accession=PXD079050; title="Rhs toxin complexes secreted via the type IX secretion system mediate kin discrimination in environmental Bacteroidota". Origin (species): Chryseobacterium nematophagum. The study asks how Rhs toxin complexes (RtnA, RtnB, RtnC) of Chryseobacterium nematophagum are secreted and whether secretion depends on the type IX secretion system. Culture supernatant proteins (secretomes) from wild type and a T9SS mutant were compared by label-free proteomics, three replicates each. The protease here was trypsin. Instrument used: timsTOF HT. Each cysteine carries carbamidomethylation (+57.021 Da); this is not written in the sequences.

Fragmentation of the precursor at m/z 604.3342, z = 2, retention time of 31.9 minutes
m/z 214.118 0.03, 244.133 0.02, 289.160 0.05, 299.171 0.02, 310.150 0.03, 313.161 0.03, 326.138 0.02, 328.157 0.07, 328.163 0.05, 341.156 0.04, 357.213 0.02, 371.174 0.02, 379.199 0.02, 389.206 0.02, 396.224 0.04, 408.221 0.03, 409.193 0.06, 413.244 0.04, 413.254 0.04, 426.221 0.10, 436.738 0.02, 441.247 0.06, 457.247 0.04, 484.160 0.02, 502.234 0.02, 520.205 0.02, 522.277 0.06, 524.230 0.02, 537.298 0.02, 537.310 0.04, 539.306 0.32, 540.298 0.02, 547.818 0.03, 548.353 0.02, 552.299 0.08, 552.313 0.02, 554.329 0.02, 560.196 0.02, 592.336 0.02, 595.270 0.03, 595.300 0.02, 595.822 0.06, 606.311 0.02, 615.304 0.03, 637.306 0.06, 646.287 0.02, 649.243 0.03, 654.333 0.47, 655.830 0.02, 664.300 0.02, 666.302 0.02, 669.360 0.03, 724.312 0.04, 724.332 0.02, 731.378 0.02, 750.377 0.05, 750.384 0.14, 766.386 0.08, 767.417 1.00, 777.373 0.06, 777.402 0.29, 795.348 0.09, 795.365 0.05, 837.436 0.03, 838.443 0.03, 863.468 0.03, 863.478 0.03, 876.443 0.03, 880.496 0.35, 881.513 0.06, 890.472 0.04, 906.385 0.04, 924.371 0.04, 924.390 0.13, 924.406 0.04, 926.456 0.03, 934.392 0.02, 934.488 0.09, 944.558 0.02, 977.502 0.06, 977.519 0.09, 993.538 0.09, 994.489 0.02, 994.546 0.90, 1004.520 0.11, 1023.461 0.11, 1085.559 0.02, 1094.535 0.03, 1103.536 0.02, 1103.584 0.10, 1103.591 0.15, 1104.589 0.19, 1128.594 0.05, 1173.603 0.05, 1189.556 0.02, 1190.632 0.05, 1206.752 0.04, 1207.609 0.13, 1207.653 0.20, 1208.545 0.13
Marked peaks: y2 +NR = 289.160, y3 +H = 426.221, y4 +I = 539.306, y5 +D = 654.333, y6 +L = 767.417, y7 +I = 880.496, y8 +N = 994.546, b2 +NV = 214.118, b3 +N = 328.163, b4 +I = 441.247, b5 +L = 554.329, b6 +D = 669.360, y3-NH3 = 409.193, y4-NH3 = 522.277, y5-NH3 = 637.306, y6-NH3 = 750.384, y7-NH3 = 863.478, y8-NH3 = 977.519, b3-H2O = 310.150, b5-NH3 = 537.298, a4 = 413.254, precursor-NH3++ = 595.822, precursor = 1207.653
Best match: NVNILDIHNR, probability 0.99
Modifications: none | Chemical formula: C51H86N18O16 | Calculated monoisotopic mass: 1206.6469 Da | Protein: Cyanophycinase (D1631_11810, A0A3M7TK37) | Residues: 83-92 | Observed mass: 1206.654 Da
Likely also present: ALVEAEGDFEK [z=2] - y5 = 595.270, y6 = 724.312, y8 = 924.390, y9 = 1023.461